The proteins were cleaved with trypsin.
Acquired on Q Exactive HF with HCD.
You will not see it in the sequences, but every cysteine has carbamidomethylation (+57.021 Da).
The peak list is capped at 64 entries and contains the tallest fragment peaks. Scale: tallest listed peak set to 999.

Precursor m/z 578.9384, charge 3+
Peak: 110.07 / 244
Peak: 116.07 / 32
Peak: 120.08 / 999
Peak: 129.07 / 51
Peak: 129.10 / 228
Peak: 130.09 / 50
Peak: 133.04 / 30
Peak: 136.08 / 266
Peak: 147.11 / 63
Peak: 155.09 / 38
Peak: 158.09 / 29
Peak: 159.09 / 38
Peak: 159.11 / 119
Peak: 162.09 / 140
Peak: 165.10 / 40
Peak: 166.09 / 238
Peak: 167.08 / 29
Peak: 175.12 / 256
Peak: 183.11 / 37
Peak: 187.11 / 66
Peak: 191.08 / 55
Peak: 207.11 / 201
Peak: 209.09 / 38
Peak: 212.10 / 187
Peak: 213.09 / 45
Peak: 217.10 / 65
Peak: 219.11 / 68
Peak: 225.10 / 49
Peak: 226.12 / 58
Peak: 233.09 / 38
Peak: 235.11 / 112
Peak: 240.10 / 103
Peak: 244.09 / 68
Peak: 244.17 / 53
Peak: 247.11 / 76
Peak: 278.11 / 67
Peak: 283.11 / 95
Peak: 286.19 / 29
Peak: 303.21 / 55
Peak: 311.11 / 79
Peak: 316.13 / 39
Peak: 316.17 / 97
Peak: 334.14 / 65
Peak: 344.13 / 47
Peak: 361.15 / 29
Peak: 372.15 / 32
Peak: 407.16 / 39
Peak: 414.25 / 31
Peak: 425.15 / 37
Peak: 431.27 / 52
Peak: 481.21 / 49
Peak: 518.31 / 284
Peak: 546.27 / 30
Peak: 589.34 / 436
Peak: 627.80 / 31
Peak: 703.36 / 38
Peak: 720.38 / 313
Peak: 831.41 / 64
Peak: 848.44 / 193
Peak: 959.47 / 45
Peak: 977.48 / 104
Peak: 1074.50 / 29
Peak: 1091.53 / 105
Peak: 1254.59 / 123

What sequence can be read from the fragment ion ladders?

Precursor at m/z 578.9384 and 3+, hence neutral mass 1733.793 Da.

y ions in order from the C-terminus, measured from water plus a proton (19.018):
y1 175.12: +156.10 = R
y2 303.21: +128.09 = K
y3 431.27: +128.06 = Q
y4 518.31: +87.04 = S
y5 589.34: +71.03 = A
y6 720.38: +131.04 = M
y7 848.44: +128.06 = Q
y8 977.48: +129.04 = E
y9 1091.53: +114.05 = N
y10 1254.59: +163.06 = Y
From: last y ion; to: whole peptide (MH+); difference: 480.21 = an unresolved gap

b ions read from the N-terminal end; the starting point is a proton (1.007):
b2 235.11: +234.10 = a gap consistent with A + Y, or F + S, or H + P
b4 481.21: +246.10 = a gap consistent with M(+15.99) + V

What the steps support is [gap 234.10][gap 246.10]YNEQMASQKR; they leave the rest open.

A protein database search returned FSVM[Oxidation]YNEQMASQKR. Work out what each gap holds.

The gap of 234.10 is FS, calculated 234.100.
The gap of 246.10 is VM[Oxidation], calculated 246.104.
The whole peptide comes to 1733.787 Da, against 1733.793 measured.

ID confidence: 0.99
Ion assignments: {"Imm-F": 120.08, "Imm-Y": 136.08, "y1-NH3": 158.09, "int(SV-CO)": 159.11, "y1": 175.12, "int(SV)": 187.11, "a2": 207.11, "b2-H2O": 217.10, "b2": 235.11, "int(NE)": 244.09, "int(VM[Oxidation])": 247.11, "int(YN)": 278.11, "int(M[Oxidation]Y-CO)": 283.11, "y2-NH3": 286.19, "y2": 303.21, "int(M[Oxidation]Y)": 311.11, "int(SVM[Oxidation]-H2O)": 316.13, "b3-H2O": 316.17, "int(SVM[Oxidation])": 334.14, "int(NEQ)": 372.15, "int(YNE)": 407.16, "y3-NH3": 414.25, "int(M[Oxidation]YN)": 425.15, "y3": 431.27, "b4": 481.21, "y4": 518.31, "y9^2+": 546.27, "y5": 589.34, "y10^2+": 627.80, "y6-NH3": 703.36, "y6": 720.38, "y7-NH3": 831.41, "y7": 848.44, "y8-H2O": 959.47, "y8": 977.48, "y9-NH3": 1074.50, "y9": 1091.53, "y10": 1254.59}